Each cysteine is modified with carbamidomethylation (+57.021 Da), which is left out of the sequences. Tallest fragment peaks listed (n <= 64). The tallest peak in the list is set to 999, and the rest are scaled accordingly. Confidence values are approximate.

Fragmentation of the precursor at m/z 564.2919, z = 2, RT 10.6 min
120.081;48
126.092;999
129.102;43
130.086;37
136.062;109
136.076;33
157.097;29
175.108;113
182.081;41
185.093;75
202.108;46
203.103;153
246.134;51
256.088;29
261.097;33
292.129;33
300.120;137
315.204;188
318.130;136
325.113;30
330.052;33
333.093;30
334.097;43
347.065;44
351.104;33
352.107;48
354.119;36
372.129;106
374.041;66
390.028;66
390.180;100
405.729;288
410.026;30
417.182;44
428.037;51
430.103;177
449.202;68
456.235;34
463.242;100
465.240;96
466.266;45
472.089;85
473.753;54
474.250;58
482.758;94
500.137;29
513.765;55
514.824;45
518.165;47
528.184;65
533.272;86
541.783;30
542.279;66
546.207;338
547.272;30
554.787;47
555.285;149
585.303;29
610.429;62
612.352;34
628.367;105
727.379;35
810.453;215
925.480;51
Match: TTDPKKFQY (0.99)
Calculated mass: 1126.5659 Da
Precursor error: +3.0 ppm
Intensity explained: 33%
Backbone bonds with an ion: 5 of 8
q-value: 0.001
Precursor neutral mass: 1126.569 Da
Fragment ions:
182.081 → y1 +Y
585.303 → y4 +KFQ
810.453 → y6 +PK
405.729 → y6^2
925.480 → y7 +D
463.242 → y7^2
513.765 → y8^2 +T
203.103 → b2 +TT
318.130 → b3 +D
473.753 → b8^2
292.129 → y2-H2O
185.093 → b2-H2O
300.120 → b3-H2O
465.240 → b8-NH3^2
175.108 → a2
555.285 → parent-H2O^2
120.081 → F immonium
136.076 → Y immonium
474.250 → b8^2+i

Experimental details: The analysed material came from Homo sapiens. Sample conditions: strain: A375; material: melanoma cells; genotype: wild type; extract: MHC class I immunopeptides (mild acid elution); method: Orbitrap Astral, data dependent acquisition. The workflow contained no protease digestion step. How were the ions fragmented? By HCD.